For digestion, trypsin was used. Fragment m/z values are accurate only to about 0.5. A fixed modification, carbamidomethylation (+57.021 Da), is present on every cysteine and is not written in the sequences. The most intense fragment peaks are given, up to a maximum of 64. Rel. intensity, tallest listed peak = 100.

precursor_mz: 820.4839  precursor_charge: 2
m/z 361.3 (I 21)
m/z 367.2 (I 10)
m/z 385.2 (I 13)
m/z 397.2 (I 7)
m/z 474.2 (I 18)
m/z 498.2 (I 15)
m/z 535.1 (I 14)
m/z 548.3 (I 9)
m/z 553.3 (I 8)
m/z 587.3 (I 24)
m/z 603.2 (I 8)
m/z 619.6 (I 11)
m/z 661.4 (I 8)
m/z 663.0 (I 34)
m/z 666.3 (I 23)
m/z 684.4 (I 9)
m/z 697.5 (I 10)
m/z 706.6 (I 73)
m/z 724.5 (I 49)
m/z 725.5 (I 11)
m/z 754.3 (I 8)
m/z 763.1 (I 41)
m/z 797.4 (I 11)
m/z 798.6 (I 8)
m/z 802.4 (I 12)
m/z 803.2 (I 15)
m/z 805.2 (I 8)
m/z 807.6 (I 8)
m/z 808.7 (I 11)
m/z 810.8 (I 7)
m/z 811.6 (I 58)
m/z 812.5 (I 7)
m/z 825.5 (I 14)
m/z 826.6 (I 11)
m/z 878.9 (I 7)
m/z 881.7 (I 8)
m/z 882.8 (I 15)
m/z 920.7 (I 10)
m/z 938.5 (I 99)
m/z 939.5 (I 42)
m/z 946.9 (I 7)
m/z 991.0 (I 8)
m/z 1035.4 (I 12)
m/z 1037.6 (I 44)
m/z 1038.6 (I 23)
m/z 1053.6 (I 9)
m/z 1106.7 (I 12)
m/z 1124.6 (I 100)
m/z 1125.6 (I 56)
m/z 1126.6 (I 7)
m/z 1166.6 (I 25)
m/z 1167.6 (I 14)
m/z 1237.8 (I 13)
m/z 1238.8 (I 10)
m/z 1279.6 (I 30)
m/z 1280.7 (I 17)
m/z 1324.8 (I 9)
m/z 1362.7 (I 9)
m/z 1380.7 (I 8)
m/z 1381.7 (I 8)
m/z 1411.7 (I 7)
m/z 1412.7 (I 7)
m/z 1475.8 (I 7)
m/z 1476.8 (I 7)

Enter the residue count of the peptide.
It has 15 residues.

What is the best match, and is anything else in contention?
DISSLSVLTHLLTLK - confident, 99%

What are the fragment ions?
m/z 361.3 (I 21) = y3
m/z 367.2 (I 10) = n/a
m/z 385.2 (I 13) = b4-H2O
m/z 397.2 (I 7) = n/a
m/z 474.2 (I 18) = y4
m/z 498.2 (I 15) = b5-H2O
m/z 535.1 (I 14) = n/a
m/z 548.3 (I 9) = n/a
m/z 553.3 (I 8) = n/a
m/z 587.3 (I 24) = y5
m/z 603.2 (I 8) = b6
m/z 619.6 (I 11) = y11++
m/z 661.4 (I 8) = n/a
m/z 663.0 (I 34) = y12++
m/z 666.3 (I 23) = n/a
m/z 684.4 (I 9) = n/a
m/z 697.5 (I 10) = y13-H2O++
m/z 706.6 (I 73) = y13++
m/z 724.5 (I 49) = y6
m/z 725.5 (I 11) = y6 iso1
m/z 754.3 (I 8) = n/a
m/z 763.1 (I 41) = y14++
m/z 797.4 (I 11) = b8-H2O
m/z 798.6 (I 8) = n/a
m/z 802.4 (I 12) = n/a
m/z 803.2 (I 15) = n/a
m/z 805.2 (I 8) = n/a
m/z 807.6 (I 8) = n/a
m/z 808.7 (I 11) = n/a
m/z 810.8 (I 7) = n/a
m/z 811.6 (I 58) = precursor-H2O++
m/z 812.5 (I 7) = n/a
m/z 825.5 (I 14) = y7
m/z 826.6 (I 11) = n/a
m/z 878.9 (I 7) = n/a
m/z 881.7 (I 8) = n/a
m/z 882.8 (I 15) = n/a
m/z 920.7 (I 10) = n/a
m/z 938.5 (I 99) = y8
m/z 939.5 (I 42) = y8 iso1
m/z 946.9 (I 7) = n/a
m/z 991.0 (I 8) = n/a
m/z 1035.4 (I 12) = b10-H2O
m/z 1037.6 (I 44) = y9
m/z 1038.6 (I 23) = y9 iso1
m/z 1053.6 (I 9) = b10
m/z 1106.7 (I 12) = y10-H2O
m/z 1124.6 (I 100) = y10
m/z 1125.6 (I 56) = y10 iso1
m/z 1126.6 (I 7) = n/a
m/z 1166.6 (I 25) = b11
m/z 1167.6 (I 14) = b11 iso1
m/z 1237.8 (I 13) = y11
m/z 1238.8 (I 10) = y11 iso1
m/z 1279.6 (I 30) = b12
m/z 1280.7 (I 17) = b12 iso1
m/z 1324.8 (I 9) = y12
m/z 1362.7 (I 9) = b13-H2O
m/z 1380.7 (I 8) = b13
m/z 1381.7 (I 8) = b13 iso1
m/z 1411.7 (I 7) = y13
m/z 1412.7 (I 7) = y13 iso1
m/z 1475.8 (I 7) = b14-H2O
m/z 1476.8 (I 7) = b14-NH3

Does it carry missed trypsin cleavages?
It has none.

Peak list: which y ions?
y3, y4, y5, y6, y7, y8, y9, y10, y11, y12, y13 and y14.

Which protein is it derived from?
Leucine-rich repeat-containing protein 23 (CGI_10025690, K1RCL9), residues 110 to 124 (other genes whose proteins hold it: 2).